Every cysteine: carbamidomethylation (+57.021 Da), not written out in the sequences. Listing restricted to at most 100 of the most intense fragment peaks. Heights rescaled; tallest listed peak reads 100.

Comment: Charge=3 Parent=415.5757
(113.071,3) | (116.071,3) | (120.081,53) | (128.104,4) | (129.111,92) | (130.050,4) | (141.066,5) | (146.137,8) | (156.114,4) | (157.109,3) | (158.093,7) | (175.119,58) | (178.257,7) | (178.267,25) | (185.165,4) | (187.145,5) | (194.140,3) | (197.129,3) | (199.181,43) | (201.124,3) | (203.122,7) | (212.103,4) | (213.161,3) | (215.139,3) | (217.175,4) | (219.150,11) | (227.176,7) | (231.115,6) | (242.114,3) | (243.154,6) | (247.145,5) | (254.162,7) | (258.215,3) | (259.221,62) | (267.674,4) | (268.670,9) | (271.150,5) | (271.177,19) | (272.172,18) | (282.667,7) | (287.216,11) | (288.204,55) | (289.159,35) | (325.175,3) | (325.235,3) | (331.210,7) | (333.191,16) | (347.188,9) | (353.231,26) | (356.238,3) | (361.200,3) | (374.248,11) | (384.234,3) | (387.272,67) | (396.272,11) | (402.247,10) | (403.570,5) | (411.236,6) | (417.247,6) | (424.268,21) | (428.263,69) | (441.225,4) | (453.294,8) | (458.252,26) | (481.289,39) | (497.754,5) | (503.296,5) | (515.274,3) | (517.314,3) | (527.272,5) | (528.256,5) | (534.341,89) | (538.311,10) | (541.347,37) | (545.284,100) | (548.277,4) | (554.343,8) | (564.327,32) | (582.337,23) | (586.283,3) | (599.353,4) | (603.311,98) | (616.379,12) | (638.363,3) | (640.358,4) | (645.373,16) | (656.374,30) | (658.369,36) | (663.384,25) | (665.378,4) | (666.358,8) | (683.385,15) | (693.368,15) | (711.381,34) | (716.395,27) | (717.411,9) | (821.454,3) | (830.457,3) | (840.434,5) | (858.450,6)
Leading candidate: RPVAGTEFVIR - 0.99
Mods: none; Elemental formula: C56H93N17O15; Calculated mass: 1243.7037 Da; Share of listed intensity explained: 40%; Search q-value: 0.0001; Residues whose order the peaks leave open: R1-P2
Fragment assignments:
175.12	y1
288.20	y2
387.27	y3
194.14	y3++
534.34	y4
267.67	y4++
663.38	y5
821.45	y7
254.16	b2
353.23	b3
424.27	b4
481.29	b5
582.34	b6
711.38	b7
858.45	b8
157.11	y1-H2O
158.09	y1-NH3
271.18	y2-NH3
517.31	y4-NH3
645.37	y5-H2O
564.33	b6-H2O
282.67	b6-H2O++
693.37	b7-H2O
347.19	b7-H2O++
840.43	b8-H2O
325.24	a3
396.27	a4
453.29	a5
554.34	a6
683.39	a7
830.46	a8
120.08	imm(F)

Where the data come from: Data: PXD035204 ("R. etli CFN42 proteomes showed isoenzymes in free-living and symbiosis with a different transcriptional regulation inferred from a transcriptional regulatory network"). Sample: Rhizobium etli CFN 42. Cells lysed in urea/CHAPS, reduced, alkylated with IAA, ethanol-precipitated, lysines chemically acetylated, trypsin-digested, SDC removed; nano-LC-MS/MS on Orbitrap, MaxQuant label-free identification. Conditions of this sample: strain: CFN42; material: free-living cells; setting: free-living culture; time: 6 h growth; medium: minimal medium with ammonium chloride and succinate. The protease here was trypsin. Measured on LTQ (HCD).